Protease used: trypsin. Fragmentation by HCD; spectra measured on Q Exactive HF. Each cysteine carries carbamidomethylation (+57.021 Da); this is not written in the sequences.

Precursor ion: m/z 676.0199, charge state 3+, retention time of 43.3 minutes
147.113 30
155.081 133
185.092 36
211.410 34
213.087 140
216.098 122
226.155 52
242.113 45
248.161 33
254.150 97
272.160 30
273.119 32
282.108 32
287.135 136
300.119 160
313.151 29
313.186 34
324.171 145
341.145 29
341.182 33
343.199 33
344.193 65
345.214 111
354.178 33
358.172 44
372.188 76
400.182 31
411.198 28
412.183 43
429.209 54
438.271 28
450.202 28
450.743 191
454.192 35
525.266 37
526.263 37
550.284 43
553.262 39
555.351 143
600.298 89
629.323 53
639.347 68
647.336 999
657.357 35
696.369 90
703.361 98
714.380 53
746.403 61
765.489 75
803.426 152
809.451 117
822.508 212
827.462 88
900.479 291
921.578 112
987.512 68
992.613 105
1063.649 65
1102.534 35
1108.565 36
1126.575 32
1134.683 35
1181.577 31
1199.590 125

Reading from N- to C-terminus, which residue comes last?
K, lysine.

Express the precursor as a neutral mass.
Neutral mass: 2025.038 Da; formula: (m/z − 1.00728) × 3.

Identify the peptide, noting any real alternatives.
AGSGVATLGLPDSPGVPSNTTK, 99%

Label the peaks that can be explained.
647.336 = y6, 900.479 = y9, 450.743 = y9^2, 300.119 = PDS internal, 803.426 = y8, 324.171 = y6^2, 213.087 = PD internal, 155.081 = PG internal, 1199.590 = y12, 216.098 = b3, 809.451 = b10-H2O, 254.150 = PGV internal, 696.369 = b9-H2O, 600.298 = y12^2, 827.462 = b10, 372.188 = b5, 639.347 = b8-H2O, 987.512 = y10, 344.193 = a5, 746.403 = y7, 714.380 = b9, 629.323 = y6-H2O, 242.113 = SPG internal, 550.284 = y5, 553.262 = PDSPGV internal, 526.263 = b7-H2O, 185.092 = SP internal, 1108.565 = b13-H2O, 1102.534 = y11, 454.192 = PDSPG internal, 657.357 = b8, 354.178 = b5-H2O, 341.182 = SPGV internal, 343.199 = ATLG internal, 248.161 = y2, 1126.575 = b13, 273.119 = b4, 282.108 = PDS-H2O internal, 400.182 = PSNT internal, 1181.577 = y12-H2O, 272.160 = VAT internal, 147.113 = y1
Likely interfering peptide: TNAAAVGPIPLPTK (2+, m/z 675.39): 287.135 = b3, 345.214 = y3, 358.172 = b4, 429.209 = b5, 555.351 = y5, 765.489 = y7, 822.508 = y8, 921.578 = y9, 992.613 = y10, 1063.649 = y11, 1134.683 = y12